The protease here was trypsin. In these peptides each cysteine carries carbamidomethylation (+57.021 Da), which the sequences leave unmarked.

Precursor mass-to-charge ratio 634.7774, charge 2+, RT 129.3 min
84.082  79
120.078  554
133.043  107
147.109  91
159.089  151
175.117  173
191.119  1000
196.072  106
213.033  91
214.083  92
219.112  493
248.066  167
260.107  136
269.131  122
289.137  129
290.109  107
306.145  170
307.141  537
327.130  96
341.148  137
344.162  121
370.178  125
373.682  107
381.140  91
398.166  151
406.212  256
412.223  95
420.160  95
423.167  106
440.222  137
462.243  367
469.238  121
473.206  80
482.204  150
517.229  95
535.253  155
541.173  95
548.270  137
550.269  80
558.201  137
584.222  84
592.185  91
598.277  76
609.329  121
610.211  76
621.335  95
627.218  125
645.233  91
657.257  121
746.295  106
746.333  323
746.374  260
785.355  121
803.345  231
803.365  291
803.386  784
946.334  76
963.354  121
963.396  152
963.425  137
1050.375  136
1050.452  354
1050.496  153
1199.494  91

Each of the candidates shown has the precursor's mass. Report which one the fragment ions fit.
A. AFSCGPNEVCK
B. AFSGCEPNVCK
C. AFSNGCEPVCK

A. Matched ions (b and y): 12 for A, 10 for B and 8 for C.

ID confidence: 99%
Peak identities: immonium K-NH3 (84.082), immonium F (120.078), immonium C(cam) (133.043), y1 (147.109), a2 (191.119), b2 (219.112), internal SC (248.066), internal VC (260.107), y2-H2O (289.137), y2-NH3 (290.109), b3 (306.145), y2 (307.141), internal PNE (341.148), y6^2 (373.682), internal GPNE (398.166), y3 (406.212), y8-H2O^2 (473.206), y8^2 (482.204), y4-H2O (517.229), y4 (535.253), y6 (746.333), y7-H2O (785.355), y7 (803.365), y8 (963.396), y9 (1050.452)